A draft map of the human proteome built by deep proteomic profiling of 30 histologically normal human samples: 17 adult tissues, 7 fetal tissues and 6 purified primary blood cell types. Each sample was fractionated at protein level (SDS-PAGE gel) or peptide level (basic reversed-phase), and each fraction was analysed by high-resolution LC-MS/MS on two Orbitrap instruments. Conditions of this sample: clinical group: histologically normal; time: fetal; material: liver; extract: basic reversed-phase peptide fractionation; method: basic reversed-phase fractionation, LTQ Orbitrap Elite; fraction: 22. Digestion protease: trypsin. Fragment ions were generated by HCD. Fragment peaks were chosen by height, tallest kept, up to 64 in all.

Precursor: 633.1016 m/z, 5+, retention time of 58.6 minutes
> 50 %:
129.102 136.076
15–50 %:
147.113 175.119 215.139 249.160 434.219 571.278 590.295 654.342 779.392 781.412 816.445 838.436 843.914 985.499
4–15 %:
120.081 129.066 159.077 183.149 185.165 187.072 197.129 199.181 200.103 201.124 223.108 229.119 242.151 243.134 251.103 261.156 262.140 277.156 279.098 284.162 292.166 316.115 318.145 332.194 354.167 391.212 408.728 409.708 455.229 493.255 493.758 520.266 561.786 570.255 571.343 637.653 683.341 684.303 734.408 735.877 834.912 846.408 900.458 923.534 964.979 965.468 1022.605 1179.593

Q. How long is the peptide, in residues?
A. Residues: 26.

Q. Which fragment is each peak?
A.
136.076 → Imm-Y
838.436 → y7
249.160 → a2
779.392 → y13++
843.914 → y14++
571.278 → y4
654.342 → y11++
215.139 → EL-CO internal
175.119 → y1
781.412 → y6
434.219 → y3
985.499 → y8
590.295 → y10++
316.115 → GEE internal
120.081 → Imm-F
292.166 → YK internal
187.072 → GE internal
900.458 → y15++
251.103 → SY internal
1179.593 → y10
683.341 → b5
834.912 → y14-H2O++
735.877 → y12++
279.098 → YD internal
846.408 → b6
391.212 → y6++
243.134 → EL internal
277.156 → b2
561.786 → y9++
159.077 → GE-CO internal
570.255 → YKYD internal
493.255 → y8++
223.108 → SY-CO internal
455.229 → YKY internal
964.979 → y16++

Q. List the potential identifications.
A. LYKYDYNSGEELESYKGHFGPIHC[Carbamidomethyl]VR, very high

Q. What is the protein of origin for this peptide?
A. Serine-threonine kinase receptor-associated protein (STRAP, Q9Y3F4), residues 247 to 272.